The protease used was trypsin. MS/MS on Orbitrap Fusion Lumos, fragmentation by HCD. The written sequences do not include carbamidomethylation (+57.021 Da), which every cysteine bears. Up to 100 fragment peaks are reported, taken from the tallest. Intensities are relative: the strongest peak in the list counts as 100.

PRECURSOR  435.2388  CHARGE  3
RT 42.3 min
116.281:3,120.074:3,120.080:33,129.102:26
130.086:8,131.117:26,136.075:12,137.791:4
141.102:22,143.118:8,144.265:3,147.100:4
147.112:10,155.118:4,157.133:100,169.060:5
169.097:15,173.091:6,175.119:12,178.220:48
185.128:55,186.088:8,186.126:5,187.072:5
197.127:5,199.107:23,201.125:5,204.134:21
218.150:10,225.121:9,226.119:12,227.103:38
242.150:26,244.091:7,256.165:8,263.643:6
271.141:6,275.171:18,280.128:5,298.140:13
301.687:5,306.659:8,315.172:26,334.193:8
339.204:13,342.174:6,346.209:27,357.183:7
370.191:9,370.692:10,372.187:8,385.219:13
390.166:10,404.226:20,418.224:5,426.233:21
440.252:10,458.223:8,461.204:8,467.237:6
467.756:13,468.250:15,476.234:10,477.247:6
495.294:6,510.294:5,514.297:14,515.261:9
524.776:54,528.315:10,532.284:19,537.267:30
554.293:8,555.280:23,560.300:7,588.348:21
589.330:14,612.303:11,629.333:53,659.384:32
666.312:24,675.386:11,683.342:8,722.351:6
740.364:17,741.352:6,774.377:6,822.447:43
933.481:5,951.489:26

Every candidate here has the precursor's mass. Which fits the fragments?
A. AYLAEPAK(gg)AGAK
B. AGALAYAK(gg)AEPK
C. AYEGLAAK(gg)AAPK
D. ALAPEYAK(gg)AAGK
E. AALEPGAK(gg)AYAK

Answer: D, ALAPEYAK(gg)AAGK. How many b and y ions does each candidate match? 6 for A, 1 for B, 1 for C, 12 for D and 5 for E.

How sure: 99%
Assignments:
157.133 a2
185.128 b2
524.776 y9++
822.447 y7
659.384 y6
346.209 y4
951.489 y8
129.102 y1-H2O
204.134 y2
588.348 y5
275.171 y3
298.140 internal APE
385.219 internal AK(gg)A
136.075 imm. Y
390.166 internal PEY
147.112 y1
130.086 y1-NH3
461.204 internal APEY
256.165 b3
560.300 y10++
477.247 internal YAK(gg)
774.377 internal PEYAK(gg)A
280.128 internal APE-H2O
933.481 y8-H2O